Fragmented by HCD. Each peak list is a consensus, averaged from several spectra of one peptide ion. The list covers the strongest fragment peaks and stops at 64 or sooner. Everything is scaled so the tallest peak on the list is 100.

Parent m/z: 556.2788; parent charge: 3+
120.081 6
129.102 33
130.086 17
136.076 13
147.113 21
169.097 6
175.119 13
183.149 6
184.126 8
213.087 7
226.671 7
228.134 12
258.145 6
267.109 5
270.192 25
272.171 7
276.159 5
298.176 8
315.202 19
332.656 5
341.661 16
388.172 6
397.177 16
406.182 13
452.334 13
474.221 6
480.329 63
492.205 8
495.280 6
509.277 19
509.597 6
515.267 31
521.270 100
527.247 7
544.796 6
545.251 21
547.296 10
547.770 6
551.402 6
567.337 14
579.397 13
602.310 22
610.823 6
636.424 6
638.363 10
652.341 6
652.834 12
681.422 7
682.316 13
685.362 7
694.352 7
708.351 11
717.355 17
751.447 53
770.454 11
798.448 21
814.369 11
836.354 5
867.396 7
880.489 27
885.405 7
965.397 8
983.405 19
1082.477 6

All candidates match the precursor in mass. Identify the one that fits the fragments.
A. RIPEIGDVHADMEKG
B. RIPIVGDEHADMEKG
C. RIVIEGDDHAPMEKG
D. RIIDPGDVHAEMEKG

(B)
b and y ion matches: 6 for A, 10 for B, 2 for C and 4 for D.

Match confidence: 99%
Ions assigned: b3-H2O²⁺ (175.119), b3²⁺ (184.126), b2 (270.192), a4 (452.334), b4 (480.329), b9²⁺ (509.277), b10²⁺ (544.796), a5 (551.402), b5 (579.397), b11²⁺ (602.310), b6 (636.424), b7 (751.447), b8 (880.489)